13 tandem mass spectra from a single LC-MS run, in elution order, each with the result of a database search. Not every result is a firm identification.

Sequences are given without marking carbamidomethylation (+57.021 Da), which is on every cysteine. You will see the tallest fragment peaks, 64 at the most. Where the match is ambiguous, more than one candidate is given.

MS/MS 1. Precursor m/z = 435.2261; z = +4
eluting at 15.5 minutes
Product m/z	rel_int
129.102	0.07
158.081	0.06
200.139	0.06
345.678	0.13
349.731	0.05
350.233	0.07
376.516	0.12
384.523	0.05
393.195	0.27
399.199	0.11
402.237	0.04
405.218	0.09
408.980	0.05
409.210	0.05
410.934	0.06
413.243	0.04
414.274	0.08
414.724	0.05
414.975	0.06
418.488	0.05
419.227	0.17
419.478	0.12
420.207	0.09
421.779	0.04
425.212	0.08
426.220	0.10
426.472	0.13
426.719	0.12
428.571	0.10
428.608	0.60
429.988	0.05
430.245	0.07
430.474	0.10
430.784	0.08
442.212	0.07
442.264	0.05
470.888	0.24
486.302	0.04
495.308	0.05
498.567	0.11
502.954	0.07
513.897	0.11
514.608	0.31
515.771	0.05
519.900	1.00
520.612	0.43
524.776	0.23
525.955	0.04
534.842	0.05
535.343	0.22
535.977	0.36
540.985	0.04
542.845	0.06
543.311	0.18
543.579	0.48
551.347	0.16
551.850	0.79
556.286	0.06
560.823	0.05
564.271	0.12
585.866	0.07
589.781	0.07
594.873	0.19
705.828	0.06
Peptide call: KNKQLM[+15.9949]STTM[+15.9949]EGKPL
P(correct): 40%
Alternative assignments: n/a
Identified fragments: 414.274 y4, 543.311 y5 +E, 345.678 y6++ +M[+15.9949], 524.776 b9++, 399.199 b10+++ +M[+15.9949], 442.212 b11+++ +E, 414.724 b7-H2O++, 515.771 b9-H2O++, 589.781 b10-NH3++, 419.227 parent-CH4SO++++, 419.478 parent-CH4SO++++ isotope

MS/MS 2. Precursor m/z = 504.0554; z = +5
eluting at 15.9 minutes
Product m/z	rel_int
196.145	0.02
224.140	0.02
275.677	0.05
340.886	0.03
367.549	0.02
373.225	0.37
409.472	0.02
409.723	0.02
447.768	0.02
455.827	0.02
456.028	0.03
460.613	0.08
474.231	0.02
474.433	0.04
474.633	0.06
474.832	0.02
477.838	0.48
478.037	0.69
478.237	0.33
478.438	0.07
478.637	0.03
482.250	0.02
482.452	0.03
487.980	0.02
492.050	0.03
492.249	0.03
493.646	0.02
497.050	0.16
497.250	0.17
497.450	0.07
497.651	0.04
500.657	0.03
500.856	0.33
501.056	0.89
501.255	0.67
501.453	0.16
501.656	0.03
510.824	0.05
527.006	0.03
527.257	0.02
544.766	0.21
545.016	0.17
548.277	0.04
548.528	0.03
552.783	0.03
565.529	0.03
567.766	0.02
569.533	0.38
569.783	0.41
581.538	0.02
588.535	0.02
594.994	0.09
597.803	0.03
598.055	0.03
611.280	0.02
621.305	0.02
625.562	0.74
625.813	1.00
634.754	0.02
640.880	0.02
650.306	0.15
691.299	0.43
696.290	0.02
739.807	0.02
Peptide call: QLVARPKRADCSNRQCQRCL
P(correct): 90%
Alternative assignments: n/a
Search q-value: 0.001
Identified fragments: 567.766 y8++, 611.280 y9++ +S, 691.299 y10++ +C, 650.306 y15+++, 455.827 y18^5 +VAR, 510.824 b9++, 340.886 b9+++, 739.807 y11-H2O++, 224.140 b2-H2O, 275.677 b5-H2O++, 456.028 y18^5 isotope

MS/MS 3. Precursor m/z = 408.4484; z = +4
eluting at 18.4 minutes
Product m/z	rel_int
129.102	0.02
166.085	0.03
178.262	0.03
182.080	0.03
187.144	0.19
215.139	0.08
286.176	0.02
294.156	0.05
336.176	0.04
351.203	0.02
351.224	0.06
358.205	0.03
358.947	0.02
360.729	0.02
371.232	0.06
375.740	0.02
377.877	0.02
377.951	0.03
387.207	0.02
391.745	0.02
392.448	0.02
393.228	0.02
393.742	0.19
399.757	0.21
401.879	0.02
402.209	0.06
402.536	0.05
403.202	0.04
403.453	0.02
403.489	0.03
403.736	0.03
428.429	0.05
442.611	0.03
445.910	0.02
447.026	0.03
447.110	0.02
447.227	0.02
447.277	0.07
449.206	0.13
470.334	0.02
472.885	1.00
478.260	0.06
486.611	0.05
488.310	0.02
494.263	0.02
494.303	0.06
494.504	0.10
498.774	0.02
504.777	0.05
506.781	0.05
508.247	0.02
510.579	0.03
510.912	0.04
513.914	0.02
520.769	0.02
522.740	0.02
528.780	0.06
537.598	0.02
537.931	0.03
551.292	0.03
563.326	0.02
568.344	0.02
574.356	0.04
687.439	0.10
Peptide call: TLAPM[+15.9949]RDQDGHARF
P(correct): 80%
Alternative assignments: n/a
Identified fragments: 166.085 y1 +F, 393.228 y3 +AR, 294.156 y5++ +GH, 449.206 y11+++, 472.885 y12+++ +A, 510.579 y13+++ +L, 215.139 b2 +TL, 286.176 b3 +A, 522.740 b9++, 187.144 a2, 392.448 parent-CH4SO++++, 510.912 y13+++ isotope

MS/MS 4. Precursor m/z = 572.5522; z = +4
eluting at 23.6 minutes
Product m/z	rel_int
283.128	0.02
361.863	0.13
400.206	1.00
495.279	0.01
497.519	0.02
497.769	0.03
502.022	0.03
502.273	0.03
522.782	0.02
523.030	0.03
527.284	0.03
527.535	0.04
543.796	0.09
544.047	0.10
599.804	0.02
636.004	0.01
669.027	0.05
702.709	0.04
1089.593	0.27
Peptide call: DGNGRRSARIDPVKPGQTVTY
P(correct): 90%
Alternative assignments: n/a
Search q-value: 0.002
Identified fragments: 283.128 y2 +TY, 1089.593 y10, 543.796 y20++++, 361.863 b10+++, 599.804 b11++ +D, 400.206 b11+++, 636.004 b18+++, 669.027 b19+++ +V, 702.709 b20+++ +T, 544.047 y20++++ isotope

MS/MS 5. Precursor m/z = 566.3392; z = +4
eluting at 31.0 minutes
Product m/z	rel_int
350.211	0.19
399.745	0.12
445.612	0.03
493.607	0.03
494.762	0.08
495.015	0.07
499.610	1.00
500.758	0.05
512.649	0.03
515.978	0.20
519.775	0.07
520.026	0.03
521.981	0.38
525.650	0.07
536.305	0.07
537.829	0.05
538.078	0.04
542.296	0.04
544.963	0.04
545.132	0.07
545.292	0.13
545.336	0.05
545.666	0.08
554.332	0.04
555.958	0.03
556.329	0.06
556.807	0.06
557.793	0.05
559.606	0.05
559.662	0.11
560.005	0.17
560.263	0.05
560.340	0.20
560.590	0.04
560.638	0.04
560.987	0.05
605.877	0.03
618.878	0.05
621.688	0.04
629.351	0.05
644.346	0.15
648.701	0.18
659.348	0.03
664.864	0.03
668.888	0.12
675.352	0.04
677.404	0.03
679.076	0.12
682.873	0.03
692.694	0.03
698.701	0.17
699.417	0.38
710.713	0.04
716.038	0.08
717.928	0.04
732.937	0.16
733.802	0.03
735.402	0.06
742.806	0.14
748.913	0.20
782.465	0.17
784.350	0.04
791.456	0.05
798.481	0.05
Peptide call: VRGQKVVNTGSPIKVPVGRGTL
P(correct): 60%
Alternative assignments: n/a
Identified fragments: 699.417 y7, 350.211 y7++, 798.481 y8 +V, 399.745 y8++, 668.888 b13++, 732.937 b14++ +K, 782.465 b15++ +V, 521.981 b15+++, 554.332 b16+++ +P, 677.404 b20+++

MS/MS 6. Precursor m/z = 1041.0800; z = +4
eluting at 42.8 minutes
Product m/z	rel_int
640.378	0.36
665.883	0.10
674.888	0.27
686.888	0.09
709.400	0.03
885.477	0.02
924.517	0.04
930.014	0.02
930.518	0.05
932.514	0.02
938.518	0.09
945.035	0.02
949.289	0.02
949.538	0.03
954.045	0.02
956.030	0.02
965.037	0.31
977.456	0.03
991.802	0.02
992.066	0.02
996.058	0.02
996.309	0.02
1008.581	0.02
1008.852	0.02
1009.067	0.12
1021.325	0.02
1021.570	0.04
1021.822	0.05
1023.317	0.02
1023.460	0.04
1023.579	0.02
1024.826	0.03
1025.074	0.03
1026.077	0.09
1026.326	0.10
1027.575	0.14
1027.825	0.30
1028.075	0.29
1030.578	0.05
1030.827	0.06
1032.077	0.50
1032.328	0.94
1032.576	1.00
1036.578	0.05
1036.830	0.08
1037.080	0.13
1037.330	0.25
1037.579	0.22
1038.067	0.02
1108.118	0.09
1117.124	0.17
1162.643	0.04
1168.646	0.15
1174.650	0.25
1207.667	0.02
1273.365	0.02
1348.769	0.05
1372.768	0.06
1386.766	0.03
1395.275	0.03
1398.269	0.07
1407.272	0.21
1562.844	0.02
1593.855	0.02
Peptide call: LGRVVDGLARPVDGKGAVQTKDSRAIESPAPGIVARRSVY
P(correct): 60%
Alternative assignments: n/a
Identified fragments: 1372.768 y13, 686.888 y13++, 965.037 y18++, 1407.272 y27++, 938.518 y27+++, 1562.844 y30++ +PVD, 1174.650 y34+++, 640.378 b6, 1348.769 b13, 674.888 b13++, 945.035 b19++, 1117.124 b22++ +TKD, 1395.275 b27++, 930.518 b27+++, 956.030 y18-H2O++, 1398.269 y27-H2O++, 665.883 b13-H2O++, 1108.118 b22-H2O++, 1386.766 b27-NH3++, 1036.578 parent-H2O++++, 1036.830 parent-NH3++++, 1037.080 parent-NH3++++ isotope, 1037.330 parent-NH3++++ 2nd isotope, 1037.579 parent-NH3++++ 3rd isotope

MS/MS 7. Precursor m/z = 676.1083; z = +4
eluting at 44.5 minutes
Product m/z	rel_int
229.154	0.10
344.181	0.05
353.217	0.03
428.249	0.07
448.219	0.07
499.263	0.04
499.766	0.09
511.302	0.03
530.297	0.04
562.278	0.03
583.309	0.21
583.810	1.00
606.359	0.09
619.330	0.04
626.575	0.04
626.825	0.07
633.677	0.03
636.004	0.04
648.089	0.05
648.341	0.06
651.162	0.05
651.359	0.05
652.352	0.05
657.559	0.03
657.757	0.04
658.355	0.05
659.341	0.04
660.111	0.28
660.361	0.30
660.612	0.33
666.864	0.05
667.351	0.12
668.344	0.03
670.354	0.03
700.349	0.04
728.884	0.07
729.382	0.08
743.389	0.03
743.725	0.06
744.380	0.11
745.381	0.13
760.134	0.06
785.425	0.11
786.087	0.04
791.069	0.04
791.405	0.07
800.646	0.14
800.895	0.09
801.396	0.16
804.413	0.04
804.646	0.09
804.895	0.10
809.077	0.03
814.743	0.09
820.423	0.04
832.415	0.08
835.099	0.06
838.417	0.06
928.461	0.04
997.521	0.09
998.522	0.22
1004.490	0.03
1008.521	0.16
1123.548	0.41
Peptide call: VVM[+15.9949]KAEQERNAAIIKAEGESEAAKL
P(correct): 90%
Alternative assignments: n/a
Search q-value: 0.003
Identified fragments: 804.413 y8, 1004.490 y10 +AE, 743.389 y21+++, 786.087 y22+++ +K, 835.099 y23+++ +M[+15.9949], 626.575 y23++++, 728.884 b13++, 785.425 b14++ +I, 652.352 b18+++, 791.069 b22+++, 814.743 b23+++ +A, 729.382 y7-H2O, 660.111 parent-CH4SO++++, 626.825 y23++++ isotope, 660.361 parent-CH4SO++++ isotope, 660.612 parent-CH4SO++++ 2nd isotope, 743.725 y21+++ isotope, 791.405 b22+++ isotope

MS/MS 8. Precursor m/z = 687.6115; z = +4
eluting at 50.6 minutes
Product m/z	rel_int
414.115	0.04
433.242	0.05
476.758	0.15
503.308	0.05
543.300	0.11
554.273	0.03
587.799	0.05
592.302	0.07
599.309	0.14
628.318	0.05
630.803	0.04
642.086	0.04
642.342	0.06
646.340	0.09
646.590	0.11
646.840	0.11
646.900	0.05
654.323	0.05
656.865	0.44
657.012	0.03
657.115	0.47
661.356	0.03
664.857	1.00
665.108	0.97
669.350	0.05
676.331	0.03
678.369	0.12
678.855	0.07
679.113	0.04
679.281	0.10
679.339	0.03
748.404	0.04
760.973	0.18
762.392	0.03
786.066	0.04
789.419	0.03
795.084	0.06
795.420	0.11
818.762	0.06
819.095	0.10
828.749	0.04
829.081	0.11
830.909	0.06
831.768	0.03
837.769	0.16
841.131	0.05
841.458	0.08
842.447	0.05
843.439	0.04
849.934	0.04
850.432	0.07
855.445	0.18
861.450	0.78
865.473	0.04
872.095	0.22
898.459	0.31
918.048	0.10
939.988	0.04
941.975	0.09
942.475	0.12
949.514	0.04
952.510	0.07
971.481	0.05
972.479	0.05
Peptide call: LGKPVPDSASPPPKPSWVREEQAGAF
P(correct): 85%
Alternative assignments: n/a
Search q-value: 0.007
Identified fragments: 849.934 y15++, 898.459 y16++ +P, 599.309 y16+++, 941.975 y17++ +S, 628.318 y17+++, 865.473 b9, 433.242 b9++, 952.510 b10 +S, 476.758 b10++, 795.084 b22+++, 818.762 b23+++ +A, 837.769 b24+++ +G, 861.450 b25+++ +A, 795.420 b22+++ isotope, 819.095 b23+++ isotope, 850.432 y15++ isotope, 942.475 y17++ isotope

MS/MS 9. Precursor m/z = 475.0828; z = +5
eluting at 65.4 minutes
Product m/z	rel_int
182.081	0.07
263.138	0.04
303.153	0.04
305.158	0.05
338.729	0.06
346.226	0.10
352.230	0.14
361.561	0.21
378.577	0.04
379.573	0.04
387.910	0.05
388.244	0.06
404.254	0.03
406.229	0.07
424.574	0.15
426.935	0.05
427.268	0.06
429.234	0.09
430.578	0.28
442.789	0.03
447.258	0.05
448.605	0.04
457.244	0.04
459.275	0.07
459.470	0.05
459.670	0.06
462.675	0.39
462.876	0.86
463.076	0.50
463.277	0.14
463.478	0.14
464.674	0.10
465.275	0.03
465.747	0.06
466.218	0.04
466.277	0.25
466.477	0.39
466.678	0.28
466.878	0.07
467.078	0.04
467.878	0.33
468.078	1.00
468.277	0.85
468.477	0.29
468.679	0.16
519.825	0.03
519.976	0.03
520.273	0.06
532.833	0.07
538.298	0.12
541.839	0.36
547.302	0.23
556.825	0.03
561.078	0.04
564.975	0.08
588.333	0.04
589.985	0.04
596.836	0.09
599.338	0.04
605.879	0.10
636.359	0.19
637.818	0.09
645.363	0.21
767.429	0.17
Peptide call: LPKLRYLPTPVTKIEQTARF
P(correct): 60%
Alternative assignments: n/a
Identified fragments: 547.302 y9++, 596.836 y10++ +V, 645.363 y11++ +P, 430.578 y11+++, 442.789 b7++, 541.839 b9++ +PT, 361.561 b9+++, 426.935 b11+++ +PV, 305.158 y2-NH3, 303.153 y5-NH3++, 538.298 y9-H2O++, 636.359 y11-H2O++, 532.833 b9-H2O++, 427.268 b11+++ isotope

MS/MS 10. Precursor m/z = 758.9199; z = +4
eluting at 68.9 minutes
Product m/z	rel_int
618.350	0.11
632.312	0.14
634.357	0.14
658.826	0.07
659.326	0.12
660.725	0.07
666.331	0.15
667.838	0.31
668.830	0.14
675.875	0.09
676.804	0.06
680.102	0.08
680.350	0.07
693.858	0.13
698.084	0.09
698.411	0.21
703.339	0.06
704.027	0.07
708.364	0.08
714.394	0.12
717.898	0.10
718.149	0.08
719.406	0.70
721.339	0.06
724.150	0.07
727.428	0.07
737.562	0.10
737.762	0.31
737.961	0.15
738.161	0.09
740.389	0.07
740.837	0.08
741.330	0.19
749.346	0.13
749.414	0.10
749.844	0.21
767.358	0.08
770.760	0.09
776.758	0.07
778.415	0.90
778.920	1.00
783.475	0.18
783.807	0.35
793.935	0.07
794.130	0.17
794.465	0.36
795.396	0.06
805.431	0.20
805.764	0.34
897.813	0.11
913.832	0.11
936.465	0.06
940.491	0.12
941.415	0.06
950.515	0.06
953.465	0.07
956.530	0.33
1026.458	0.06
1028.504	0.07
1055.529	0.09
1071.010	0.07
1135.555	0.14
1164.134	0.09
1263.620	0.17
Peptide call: GVKANHVPVIAQLRPGIVELSSGADTEKF
P(correct): 45%
Alternative assignments: n/a
Identified fragments: 767.358 y7, 941.415 y9 +SS, 1164.134 y22++, 698.084 b20+++, 913.832 b27+++, 956.530 b28+++ +K, 749.346 y7-H2O, 698.411 b20+++ isotope

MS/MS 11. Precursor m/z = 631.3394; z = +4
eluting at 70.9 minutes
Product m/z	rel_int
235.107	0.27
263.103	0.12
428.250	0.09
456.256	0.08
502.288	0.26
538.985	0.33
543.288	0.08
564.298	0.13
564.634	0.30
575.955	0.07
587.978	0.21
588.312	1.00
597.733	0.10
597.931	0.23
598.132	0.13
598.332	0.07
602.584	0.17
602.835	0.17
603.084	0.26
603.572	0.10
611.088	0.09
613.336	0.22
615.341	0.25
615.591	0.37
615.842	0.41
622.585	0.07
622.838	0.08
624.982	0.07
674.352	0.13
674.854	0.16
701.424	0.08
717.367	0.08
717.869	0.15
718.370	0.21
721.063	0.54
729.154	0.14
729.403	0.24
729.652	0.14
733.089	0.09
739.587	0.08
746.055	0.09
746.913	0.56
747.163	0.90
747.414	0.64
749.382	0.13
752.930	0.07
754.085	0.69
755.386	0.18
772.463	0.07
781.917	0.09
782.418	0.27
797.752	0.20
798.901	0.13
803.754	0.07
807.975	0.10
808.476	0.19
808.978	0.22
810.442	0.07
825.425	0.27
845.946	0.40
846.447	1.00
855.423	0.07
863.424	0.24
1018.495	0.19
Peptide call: DFVSQRVADLSRM[+15.9949]KTAIDNVKL
P(correct): 90%
Alternative assignments: n/a
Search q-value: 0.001
Identified fragments: 701.424 y6, 772.463 y7 +A, 752.930 y13++, 502.288 y13+++, 810.442 y14++ +D, 721.063 y19+++, 754.085 y20+++ +V, 602.584 y21++++ +F, 263.103 b2 +DF, 1018.495 b9, 825.425 b14++, 797.752 b21+++, 428.250 y8-H2O++, 235.107 a2, 615.341 parent-CH4SO++++, 602.835 y21++++ isotope, 603.084 y21++++ 2nd isotope, 615.591 parent-CH4SO++++ isotope, 615.842 parent-CH4SO++++ 2nd isotope

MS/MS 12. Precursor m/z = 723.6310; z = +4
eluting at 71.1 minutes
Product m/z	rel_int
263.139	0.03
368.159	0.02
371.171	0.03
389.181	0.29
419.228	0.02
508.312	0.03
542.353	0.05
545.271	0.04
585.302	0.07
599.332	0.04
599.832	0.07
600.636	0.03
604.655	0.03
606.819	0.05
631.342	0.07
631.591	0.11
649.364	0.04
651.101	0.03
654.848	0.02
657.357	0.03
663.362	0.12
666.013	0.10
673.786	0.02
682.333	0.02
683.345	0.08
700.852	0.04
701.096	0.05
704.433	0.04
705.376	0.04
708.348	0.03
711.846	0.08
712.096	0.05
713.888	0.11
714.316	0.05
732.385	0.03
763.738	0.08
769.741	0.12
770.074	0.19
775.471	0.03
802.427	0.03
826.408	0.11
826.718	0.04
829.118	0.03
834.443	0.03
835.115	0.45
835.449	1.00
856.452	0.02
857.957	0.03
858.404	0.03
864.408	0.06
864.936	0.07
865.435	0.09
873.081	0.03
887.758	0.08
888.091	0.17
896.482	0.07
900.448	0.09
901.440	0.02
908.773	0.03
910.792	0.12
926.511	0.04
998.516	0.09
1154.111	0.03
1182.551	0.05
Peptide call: WAERKSEAEAAAASKAAAPVPTLPVPSW
P(correct): 60%
Alternative assignments: n/a
Identified fragments: 389.181 y3 +PSW, 585.302 y5 +PV, 896.482 y8 +PTL, 864.936 b17++, 900.448 b18++ +A, 600.636 b18+++, 998.516 b20++ +PV, 666.013 b20+++, 1154.111 b23++ +PTL, 769.741 b23+++, 835.115 b25+++ +PV, 371.171 y3-H2O, 508.312 int. PVPTL, 770.074 b23+++ isotope, 835.449 b25+++ isotope, 865.435 b17++ isotope

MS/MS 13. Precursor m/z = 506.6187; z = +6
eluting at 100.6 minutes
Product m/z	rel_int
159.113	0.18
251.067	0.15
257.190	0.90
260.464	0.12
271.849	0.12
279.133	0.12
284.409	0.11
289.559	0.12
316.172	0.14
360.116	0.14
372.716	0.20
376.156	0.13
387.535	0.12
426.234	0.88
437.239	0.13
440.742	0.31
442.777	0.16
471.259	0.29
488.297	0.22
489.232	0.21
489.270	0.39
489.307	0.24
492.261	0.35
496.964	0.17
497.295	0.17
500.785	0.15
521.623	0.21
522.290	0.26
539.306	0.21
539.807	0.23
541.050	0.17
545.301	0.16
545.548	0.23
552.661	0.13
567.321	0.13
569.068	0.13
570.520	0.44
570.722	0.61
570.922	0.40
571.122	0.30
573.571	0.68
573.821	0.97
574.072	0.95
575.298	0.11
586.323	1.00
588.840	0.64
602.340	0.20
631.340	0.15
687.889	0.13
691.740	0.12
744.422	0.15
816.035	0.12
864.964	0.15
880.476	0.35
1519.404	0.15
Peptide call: SVKTTNLLEKASTVADSIVDALEKRKAF
P(correct): 60%
Alternative assignments: n/a
Identified fragments: 539.306 y9++, 588.840 y10++ +V, 521.623 y14+++, 631.340 b6, 316.172 b6++, 744.422 b7 +L, 372.716 b7++, 159.113 a2, 539.807 y9++ isotope

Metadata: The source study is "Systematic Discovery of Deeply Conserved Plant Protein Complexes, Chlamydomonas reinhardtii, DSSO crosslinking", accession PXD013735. Species of origin: Chlamydomonas reinhardtii. Co-fractionation and crosslinking mass spectrometry to discover conserved protein complexes in Chlamydomonas reinhardtii. A native cell extract was separated by size exclusion chromatography. Each fraction was crosslinked with DSSO and digested with trypsin or chymotrypsin, and each digest was run twice. Experimental condition: run type: fraction series; strain: UTEX 90; material: whole-cell native extract; treatment: DSSO crosslinking (0.5 mM, 1 hour); extract: size exclusion chromatography fraction of native extract; fraction: SEC fraction 6. Proteins were cut into peptides with chymotrypsin. Spectra from Orbitrap Fusion Lumos, fragmentation method CID.